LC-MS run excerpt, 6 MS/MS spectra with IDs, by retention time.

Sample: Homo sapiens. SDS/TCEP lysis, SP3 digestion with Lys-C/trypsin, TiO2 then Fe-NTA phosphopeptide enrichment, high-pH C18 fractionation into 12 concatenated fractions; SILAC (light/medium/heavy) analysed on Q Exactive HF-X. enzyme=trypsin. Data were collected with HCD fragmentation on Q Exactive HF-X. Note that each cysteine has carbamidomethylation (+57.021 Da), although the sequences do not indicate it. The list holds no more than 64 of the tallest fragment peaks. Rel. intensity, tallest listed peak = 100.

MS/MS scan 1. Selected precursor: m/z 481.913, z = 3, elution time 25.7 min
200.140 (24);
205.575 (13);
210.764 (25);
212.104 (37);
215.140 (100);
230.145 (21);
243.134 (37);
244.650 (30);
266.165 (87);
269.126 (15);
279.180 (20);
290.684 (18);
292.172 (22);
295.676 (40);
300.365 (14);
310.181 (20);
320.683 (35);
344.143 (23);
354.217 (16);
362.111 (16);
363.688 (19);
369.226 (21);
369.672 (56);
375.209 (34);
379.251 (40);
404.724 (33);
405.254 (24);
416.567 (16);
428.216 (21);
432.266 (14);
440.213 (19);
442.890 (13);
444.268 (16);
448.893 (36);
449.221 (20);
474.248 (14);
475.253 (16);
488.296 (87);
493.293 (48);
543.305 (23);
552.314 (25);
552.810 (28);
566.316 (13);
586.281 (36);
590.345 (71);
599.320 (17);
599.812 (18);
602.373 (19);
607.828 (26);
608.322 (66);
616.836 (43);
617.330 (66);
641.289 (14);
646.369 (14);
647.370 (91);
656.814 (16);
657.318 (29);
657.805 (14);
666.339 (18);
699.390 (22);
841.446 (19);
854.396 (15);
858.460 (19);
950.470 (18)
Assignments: 266.165 -> y2; 379.251 -> y3; 493.293 -> y4; 590.345 -> y5; 295.676 -> y5^2; 647.370 -> y6; 858.460 -> y8; 243.134 -> b2; 405.254 -> b3; 854.396 -> b7; 841.446 -> y8-NH3; 552.314 -> y10-H3PO4^2; 616.836 -> y11-H3PO4^2; 656.814 -> y11-H2O^2; 657.318 -> y11-NH3^2; 488.296 -> b4-H3PO4; 244.650 -> b4-H3PO4^2; 699.390 -> b6-H3PO4; 215.140 -> a2; 212.104 -> PN internal; 269.126 -> PNG internal; 292.172 -> ER(+6.02) internal; 344.143 -> R(+6.02)T(+79.97) internal; 440.213 -> PNID internal; 552.810 -> y10-H3PO4^2 13C
Leading candidate: LER(+6.02)T(+79.97)PNGPNIDK(+4.03)
Chance of being right: 0.99
Precursor neutral mass: 1442.717 Da
Stretches of unproven order: L1-E2, P5-N6, D11-K12

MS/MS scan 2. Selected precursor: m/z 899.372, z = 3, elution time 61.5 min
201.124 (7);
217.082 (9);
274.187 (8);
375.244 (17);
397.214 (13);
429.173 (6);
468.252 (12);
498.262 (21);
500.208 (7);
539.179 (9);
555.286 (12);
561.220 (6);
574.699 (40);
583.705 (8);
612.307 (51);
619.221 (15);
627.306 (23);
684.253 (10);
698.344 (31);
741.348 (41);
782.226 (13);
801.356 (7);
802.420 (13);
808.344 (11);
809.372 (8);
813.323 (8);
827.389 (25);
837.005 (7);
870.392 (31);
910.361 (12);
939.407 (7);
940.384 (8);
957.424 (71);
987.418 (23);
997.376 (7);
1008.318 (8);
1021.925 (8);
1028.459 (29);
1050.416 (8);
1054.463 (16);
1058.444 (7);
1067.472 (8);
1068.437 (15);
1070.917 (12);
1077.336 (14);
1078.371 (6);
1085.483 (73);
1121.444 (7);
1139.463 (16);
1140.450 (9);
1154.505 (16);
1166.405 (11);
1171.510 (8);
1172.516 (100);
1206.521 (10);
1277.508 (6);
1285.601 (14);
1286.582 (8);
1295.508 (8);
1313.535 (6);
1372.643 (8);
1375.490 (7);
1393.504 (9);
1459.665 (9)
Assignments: 397.214 -> y3; 468.252 -> y4; 555.286 -> y5; 612.307 -> y6; 741.348 -> y7; 870.392 -> y8; 957.424 -> y9; 1028.459 -> y10; 1085.483 -> y11; 1172.516 -> y12; 1285.601 -> y13; 1372.643 -> y14; 1459.665 -> y15; 429.173 -> b6; 500.208 -> b7; 1166.405 -> b13; 939.407 -> y9-H2O; 1067.472 -> y11-H2O; 1154.505 -> y12-H2O; 684.253 -> b9-H3PO4; 910.361 -> b11-H3PO4; 1068.437 -> b13-H3PO4; 1139.463 -> b14-H3PO4; 1313.535 -> b16-H3PO4; 1393.504 -> b16-H2O; 201.124 -> SL internal; 217.082 -> ES internal
Leading candidate: GGAGGEAS(+79.97)DPESAASSLSGASEEGSASER(+6.02)
Chance of being right: 0.95
Precursor neutral mass: 2695.094 Da
Stretches of unproven order: G1-E6, S8-A13, S27-R29

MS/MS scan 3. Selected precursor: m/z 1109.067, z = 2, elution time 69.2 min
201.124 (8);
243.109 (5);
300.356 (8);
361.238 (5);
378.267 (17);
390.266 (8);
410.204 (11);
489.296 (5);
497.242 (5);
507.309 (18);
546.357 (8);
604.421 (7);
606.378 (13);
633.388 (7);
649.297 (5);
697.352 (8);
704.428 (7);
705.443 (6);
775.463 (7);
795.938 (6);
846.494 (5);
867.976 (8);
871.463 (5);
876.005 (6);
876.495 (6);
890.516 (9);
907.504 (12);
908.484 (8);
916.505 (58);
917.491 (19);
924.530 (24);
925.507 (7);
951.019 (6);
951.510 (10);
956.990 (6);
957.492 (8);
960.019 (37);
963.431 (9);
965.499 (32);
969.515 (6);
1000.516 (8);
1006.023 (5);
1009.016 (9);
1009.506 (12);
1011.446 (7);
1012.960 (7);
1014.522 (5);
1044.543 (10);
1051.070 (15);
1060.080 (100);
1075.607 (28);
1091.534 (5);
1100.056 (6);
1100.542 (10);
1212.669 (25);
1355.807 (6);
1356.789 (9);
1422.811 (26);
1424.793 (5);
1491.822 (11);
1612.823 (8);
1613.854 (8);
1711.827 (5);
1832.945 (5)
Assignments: 378.267 -> y3; 507.309 -> y4; 606.378 -> y5; 705.443 -> y6; 890.516 -> y8; 1075.607 -> y10; 1212.669 -> y11; 1422.811 -> y13; 1832.945 -> y17; 965.499 -> y18^2; 1009.016 -> y19^2; 201.124 -> b2; 361.238 -> y3-NH3; 489.296 -> y4-H2O; 1491.822 -> y14-H3PO4; 795.938 -> y15-H3PO4^2; 867.976 -> y17-H3PO4^2; 916.505 -> y18-H3PO4^2; 956.990 -> y18-NH3^2; 960.019 -> y19-H3PO4^2; 697.352 -> b8-H3PO4; 907.504 -> b10-H3PO4; 1044.543 -> b11-H3PO4; 1612.823 -> b17-H3PO4; 871.463 -> b18-H3PO4^2; 1060.080 -> prec-H3PO4^2; 1100.056 -> prec-H2O^2; 1100.542 -> prec-NH3^2; 243.109 -> GQG internal; 957.492 -> y18-NH3^2 13C
Leading candidate: TVSPGSVS(+79.97)PIHGQGQVVENLK(+4.03)
Chance of being right: 0.95
Other contenders: TVSPGS(+79.97)VSPIHGQGQVVENLK(+4.03) (prob. 0.05)
Precursor neutral mass: 2216.119 Da
Stretches of unproven order: T1-V2, G5-S8, P9-I10, G12-Q13, G14-Q15, N19-K21

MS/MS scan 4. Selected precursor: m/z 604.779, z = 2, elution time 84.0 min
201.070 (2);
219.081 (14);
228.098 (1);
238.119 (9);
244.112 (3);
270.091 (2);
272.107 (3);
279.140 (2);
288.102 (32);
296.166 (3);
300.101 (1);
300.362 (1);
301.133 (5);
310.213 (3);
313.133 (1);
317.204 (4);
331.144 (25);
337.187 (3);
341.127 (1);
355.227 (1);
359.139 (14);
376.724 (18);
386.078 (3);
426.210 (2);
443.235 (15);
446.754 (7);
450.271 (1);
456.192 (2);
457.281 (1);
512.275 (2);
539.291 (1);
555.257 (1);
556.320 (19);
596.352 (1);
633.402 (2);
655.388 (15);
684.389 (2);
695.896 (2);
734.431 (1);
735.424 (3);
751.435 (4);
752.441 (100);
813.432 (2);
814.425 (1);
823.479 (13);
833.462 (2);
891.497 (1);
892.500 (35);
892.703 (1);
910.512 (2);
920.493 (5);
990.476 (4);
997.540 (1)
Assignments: 296.166 -> y2; 443.235 -> y3; 556.320 -> y4; 655.388 -> y5; 752.441 -> y6; 376.724 -> y6^2; 823.479 -> y7; 990.476 -> y8; 219.081 -> b2; 386.078 -> b3; 279.140 -> y2-NH3; 426.210 -> y3-NH3; 539.291 -> y4-NH3; 734.431 -> y6-H2O; 892.500 -> y8-H3PO4; 446.754 -> y8-H3PO4^2; 512.275 -> y9-H3PO4^2; 201.070 -> b2-H2O; 288.102 -> b3-H3PO4; 359.139 -> b4-H3PO4; 456.192 -> b5-H3PO4; 555.257 -> b6-H3PO4; 310.213 -> PVI internal; 457.281 -> PVIF internal
Leading candidate: SMS(+79.97)APVIFDR(+6.02)
Chance of being right: 0.99
Precursor neutral mass: 1207.543 Da
Stretches of unproven order: S1-M2, D9-R10

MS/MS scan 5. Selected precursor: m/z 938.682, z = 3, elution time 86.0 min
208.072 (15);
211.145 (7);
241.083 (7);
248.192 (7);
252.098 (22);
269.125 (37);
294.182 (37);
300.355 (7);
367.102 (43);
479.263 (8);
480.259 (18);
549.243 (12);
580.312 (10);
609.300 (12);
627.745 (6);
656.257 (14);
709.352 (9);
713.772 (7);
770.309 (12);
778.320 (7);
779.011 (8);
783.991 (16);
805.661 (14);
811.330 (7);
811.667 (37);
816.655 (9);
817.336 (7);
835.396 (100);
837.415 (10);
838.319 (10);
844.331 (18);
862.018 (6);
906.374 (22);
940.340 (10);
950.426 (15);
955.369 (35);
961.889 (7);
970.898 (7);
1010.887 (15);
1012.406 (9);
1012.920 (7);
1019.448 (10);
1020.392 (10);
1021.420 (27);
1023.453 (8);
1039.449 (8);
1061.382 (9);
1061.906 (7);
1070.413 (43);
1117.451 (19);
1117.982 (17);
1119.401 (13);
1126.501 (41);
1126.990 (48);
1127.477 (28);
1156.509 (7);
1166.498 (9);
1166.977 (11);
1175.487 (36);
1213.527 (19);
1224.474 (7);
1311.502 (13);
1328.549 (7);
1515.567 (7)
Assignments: 480.259 -> y4; 609.300 -> y5; 835.396 -> y7; 950.426 -> y8; 627.745 -> y10^2; 1311.502 -> y11; 656.257 -> y11^2; 713.772 -> y12^2; 770.309 -> y13^2; 1119.401 -> y19^2; 1224.474 -> y21^2; 367.102 -> b3; 1019.448 -> y9-H3PO4; 1156.509 -> y10-H3PO4; 1213.527 -> y11-H3PO4; 1328.549 -> y12-H3PO4; 955.369 -> y17-H3PO4^2; 1070.413 -> y19-H3PO4^2; 1175.487 -> y21-H3PO4^2; 269.125 -> b3-H3PO4; 479.263 -> b5-H3PO4; 580.312 -> b6-H3PO4; 709.352 -> b7-H3PO4; 211.145 -> PL internal
Leading candidate: GQT(+79.97)PLTEGS(+79.97)EDLDGHS(+79.97)DPEESFAR
Chance of being right: 0.99
Precursor neutral mass: 2813.024 Da
Stretches of unproven order: G1-T3, P4-L5, T6-D11, H15-S16, P18-E19, S21-R24

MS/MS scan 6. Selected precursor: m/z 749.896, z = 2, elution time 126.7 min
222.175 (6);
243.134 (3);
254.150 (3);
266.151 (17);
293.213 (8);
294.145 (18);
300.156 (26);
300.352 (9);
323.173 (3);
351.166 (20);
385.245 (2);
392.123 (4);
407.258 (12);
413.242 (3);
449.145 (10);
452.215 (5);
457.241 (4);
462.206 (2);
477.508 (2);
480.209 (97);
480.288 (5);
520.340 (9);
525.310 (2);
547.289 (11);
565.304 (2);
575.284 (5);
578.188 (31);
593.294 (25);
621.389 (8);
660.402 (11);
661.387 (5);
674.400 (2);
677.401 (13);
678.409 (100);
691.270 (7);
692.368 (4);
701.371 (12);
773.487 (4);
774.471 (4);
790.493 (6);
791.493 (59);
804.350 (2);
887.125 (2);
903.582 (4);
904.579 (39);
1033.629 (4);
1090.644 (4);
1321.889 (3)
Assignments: 222.175 -> y2; 293.213 -> y3; 407.258 -> y4; 520.340 -> y5; 621.389 -> y6; 678.409 -> y7; 791.493 -> y8; 904.579 -> y9; 1033.629 -> y10; 1090.644 -> y11; 660.402 -> y7-H2O; 661.387 -> y7-NH3; 773.487 -> y8-H2O; 774.471 -> y8-NH3; 392.123 -> b3-NH3; 449.145 -> b4-NH3; 578.188 -> b5-NH3; 691.270 -> b6-NH3; 804.350 -> b7-NH3; 243.134 -> EL internal; 300.156 -> LGE internal; 385.245 -> LIGT internal; 413.242 -> LGEL internal
Leading candidate: QS(+79.97)LGELIGTLNAAK(+4.03)
Chance of being right: 0.99
Precursor neutral mass: 1497.777 Da
Stretches of unproven order: Q1-L3, A13-K14